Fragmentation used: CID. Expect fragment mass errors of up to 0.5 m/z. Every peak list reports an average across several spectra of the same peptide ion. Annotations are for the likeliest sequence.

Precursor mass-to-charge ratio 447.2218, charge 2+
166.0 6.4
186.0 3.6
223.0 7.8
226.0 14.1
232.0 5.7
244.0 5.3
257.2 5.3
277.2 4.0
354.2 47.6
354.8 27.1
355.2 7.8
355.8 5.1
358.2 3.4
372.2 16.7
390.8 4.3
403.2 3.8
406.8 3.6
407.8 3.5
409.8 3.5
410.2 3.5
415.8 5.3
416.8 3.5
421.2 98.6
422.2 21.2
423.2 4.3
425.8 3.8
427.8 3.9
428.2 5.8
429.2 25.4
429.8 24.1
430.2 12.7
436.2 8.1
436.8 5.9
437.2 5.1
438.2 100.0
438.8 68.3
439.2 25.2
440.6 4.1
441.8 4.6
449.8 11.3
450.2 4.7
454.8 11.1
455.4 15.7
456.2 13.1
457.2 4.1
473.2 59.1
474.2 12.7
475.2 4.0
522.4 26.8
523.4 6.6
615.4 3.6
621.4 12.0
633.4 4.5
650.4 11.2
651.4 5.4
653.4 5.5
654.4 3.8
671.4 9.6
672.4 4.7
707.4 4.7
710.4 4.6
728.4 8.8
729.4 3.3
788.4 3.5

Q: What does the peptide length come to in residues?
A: Residue count: 8.

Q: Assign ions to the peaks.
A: {"b2-18": 226.0, "b3-18": 354.2, "b3": 372.2, "y4-18": 403.2, "y4": 421.2, "y4 M+1": 422.2, "precursor-18^2": 438.2, "b4": 473.2, "b4 M+1": 474.2, "y5": 522.4, "y5 M+1": 523.4, "y6-17": 633.4, "y6": 650.4, "y6 M+1": 651.4, "b6-18": 653.4, "b6": 671.4, "b6 M+1": 672.4, "b7-18": 710.4, "b7": 728.4, "b7 M+1": 729.4}

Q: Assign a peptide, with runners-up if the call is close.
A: DKQTPTGF
Confidence: very strong, 98%
Could also be: none

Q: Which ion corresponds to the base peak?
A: The ion at m/z 438.2 is precursor-18^2, corresponding to the whole peptide after loss of water.

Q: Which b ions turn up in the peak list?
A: b3, b4, b6 and b7.

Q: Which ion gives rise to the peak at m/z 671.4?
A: The ion at m/z 671.4 is b6, corresponding to the first 6 residues (DKQTPT), charge 1+.

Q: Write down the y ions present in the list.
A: y4, y5 and y6.